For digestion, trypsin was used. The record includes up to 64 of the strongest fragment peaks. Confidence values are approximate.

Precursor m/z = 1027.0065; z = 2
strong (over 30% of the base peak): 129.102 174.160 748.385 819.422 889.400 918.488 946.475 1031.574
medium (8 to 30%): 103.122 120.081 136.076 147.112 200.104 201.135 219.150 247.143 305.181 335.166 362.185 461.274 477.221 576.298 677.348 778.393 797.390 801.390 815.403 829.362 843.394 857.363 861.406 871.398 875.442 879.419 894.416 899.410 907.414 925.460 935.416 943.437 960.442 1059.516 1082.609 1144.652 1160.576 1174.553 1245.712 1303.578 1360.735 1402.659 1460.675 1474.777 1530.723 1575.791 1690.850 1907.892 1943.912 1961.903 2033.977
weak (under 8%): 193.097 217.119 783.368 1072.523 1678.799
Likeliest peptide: AAGYDTNDTLLVAATDGVGTK (0.99)
Mods: none
Molecular formula: C87H141N23O34
Theoretical neutral mass: 2052.0011 Da
Cleavages seen: 15 of 20
Residues whose order the peaks leave open: A1-G3, D5-T6, G17-V18, G19-T20
Fragment assignments: y1-H2O (129.102), y9 (819.422), y10 (918.488), y11 (1031.574), y8 (748.385), b15-NH3 (1460.675), y7 (677.348), y12 (1144.652), y13 (1245.712), imm Y (136.076), y5 (461.274), y14 (1360.735), y6 (576.298), y15 (1474.777), y3 (305.181), b3 (200.104), y1 (147.112), y17 (1690.850)